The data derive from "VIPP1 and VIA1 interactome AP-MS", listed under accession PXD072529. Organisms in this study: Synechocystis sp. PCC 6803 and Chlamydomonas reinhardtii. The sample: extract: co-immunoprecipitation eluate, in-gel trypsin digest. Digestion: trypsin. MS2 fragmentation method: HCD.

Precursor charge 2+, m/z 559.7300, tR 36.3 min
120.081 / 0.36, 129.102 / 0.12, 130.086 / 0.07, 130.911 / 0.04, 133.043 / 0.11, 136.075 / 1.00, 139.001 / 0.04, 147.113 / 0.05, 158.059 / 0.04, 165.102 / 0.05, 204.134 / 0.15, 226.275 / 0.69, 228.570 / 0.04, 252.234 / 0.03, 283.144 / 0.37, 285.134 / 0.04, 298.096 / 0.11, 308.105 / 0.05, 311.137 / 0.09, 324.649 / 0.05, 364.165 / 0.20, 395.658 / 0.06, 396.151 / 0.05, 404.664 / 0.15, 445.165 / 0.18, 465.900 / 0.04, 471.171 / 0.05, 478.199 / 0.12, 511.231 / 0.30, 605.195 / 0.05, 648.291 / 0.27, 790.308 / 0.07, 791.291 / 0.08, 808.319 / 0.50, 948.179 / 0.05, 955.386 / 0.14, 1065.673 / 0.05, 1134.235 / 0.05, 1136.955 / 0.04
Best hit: YFC[Carbamidomethyl]HFC[Carbamidomethyl]GK
Certainty: confident
Modified residues: carbamidomethylation on C3 and carbamidomethylation on C6; Theoretical neutral mass: 1117.4474 Da; Intensity explained: 78%; Backbone bonds with an ion: 7 of 7; Order not shown by the fragments: none
What each peak is: 147.113 y1 | 204.134 y2 | 364.165 y3 | 511.231 y4 | 648.291 y5 | 324.649 y5(2+) | 808.319 y6 | 404.664 y6(2+) | 955.386 y7 | 478.199 y7(2+) | 311.137 b2 | 471.171 b3 | 129.102 y1-18 | 130.086 y1-17 | 791.291 y6-17 | 396.151 y6-17(2+) | 283.144 a2 | 285.134 internal HF | 298.096 internal C[Carbamidomethyl]H | 308.105 internal FC[Carbamidomethyl] | 445.165 internal FC[Carbamidomethyl]H | 605.195 internal C[Carbamidomethyl]HFC[Carbamidomethyl] | 120.081 Imm-F | 133.043 Imm-C(cam) | 136.075 Imm-Y